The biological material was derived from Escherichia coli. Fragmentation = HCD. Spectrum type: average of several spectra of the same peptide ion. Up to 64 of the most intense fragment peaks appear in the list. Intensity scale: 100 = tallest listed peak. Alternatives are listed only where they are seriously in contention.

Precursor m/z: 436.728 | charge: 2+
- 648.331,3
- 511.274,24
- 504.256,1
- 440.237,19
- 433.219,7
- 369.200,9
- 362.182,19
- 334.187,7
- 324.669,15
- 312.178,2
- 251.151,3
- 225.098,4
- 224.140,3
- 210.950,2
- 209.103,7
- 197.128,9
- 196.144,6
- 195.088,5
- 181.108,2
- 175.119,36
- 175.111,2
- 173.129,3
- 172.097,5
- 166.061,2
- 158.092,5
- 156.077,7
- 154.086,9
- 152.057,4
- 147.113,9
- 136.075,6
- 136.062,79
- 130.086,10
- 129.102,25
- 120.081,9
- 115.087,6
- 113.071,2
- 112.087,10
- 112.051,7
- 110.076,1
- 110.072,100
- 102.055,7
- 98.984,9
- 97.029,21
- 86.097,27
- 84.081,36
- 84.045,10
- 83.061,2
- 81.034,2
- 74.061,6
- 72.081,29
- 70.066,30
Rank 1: Q(pyro)LHAAGHR, 99%
Calculated mass: 871.4413 Da
Explained intensity: 48%
Taxon: Escherichia coli
Stretches of unproven order: Q1-L2
What each peak is: a1 at 84.045; imm. L/I at 86.097; imm. H at 110.072; imm. R-NH3 at 112.087; y1-NH3 at 158.092; y1 at 175.119; HA-CO internal at 181.108; GH internal at 195.088; a2 at 197.128; HA internal at 209.103; LH internal at 251.151; y2 at 312.178; y6²⁺ at 324.669; a3 at 334.187; b3 at 362.182; y3 at 369.200; b4 at 433.219; y4 at 440.237; b5 at 504.256; y5 at 511.274; y6 at 648.331